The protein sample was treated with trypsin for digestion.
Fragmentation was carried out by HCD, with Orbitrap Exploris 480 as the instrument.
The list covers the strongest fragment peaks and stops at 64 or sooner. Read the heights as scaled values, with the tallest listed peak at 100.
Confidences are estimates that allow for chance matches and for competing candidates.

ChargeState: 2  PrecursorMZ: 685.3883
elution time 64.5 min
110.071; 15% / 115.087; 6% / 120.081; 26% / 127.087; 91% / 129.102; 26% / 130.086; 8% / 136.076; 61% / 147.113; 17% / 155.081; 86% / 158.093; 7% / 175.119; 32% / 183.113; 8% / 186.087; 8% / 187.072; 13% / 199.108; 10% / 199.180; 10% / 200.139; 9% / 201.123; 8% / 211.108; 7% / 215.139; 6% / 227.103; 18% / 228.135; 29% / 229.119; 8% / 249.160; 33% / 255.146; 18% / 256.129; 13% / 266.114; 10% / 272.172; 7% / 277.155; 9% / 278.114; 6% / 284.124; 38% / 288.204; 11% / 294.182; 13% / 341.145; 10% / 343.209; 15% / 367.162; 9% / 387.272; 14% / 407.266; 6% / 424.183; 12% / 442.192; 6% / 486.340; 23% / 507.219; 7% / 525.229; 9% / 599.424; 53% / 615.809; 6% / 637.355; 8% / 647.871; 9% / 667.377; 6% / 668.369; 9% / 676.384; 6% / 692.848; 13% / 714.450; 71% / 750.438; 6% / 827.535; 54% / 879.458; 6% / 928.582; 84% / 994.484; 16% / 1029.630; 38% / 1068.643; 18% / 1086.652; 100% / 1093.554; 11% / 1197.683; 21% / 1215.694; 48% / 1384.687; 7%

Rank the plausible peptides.
GPEGTTIDIVVLR
Confidence: 99%

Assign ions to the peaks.
* 175.12 = y1
* 288.20 = y2
* 387.27 = y3
* 486.34 = y4
* 599.42 = y5
* 714.45 = y6
* 827.54 = y7
* 928.58 = y8
* 1029.63 = y9
* 1086.65 = y10
* 1215.69 = y11
* 155.08 = b2
* 284.12 = b3
* 341.15 = b4
* 442.19 = b5
* 158.09 = y1-NH3
* 1068.64 = y10-H2O
* 1197.68 = y11-H2O
* 647.87 = y12-H2O^2+
* 266.11 = b3-H2O
* 424.18 = b5-H2O
* 525.23 = b6-H2O
* 127.09 = a2
* 256.13 = a3
* 676.38 = p-H2O^2+
* 187.07 = int EG
* 199.11 = int PE-CO
* 201.12 = int ID-CO
* 215.14 = int TI
* 227.10 = int PE
* 229.12 = int ID
Looks chimeric with: INIIDTPGHVDFTVEVER/3 at m/z 685.36, with b2 228.14, y7 879.46, y8 994.48, y9 1093.55, y12 1384.69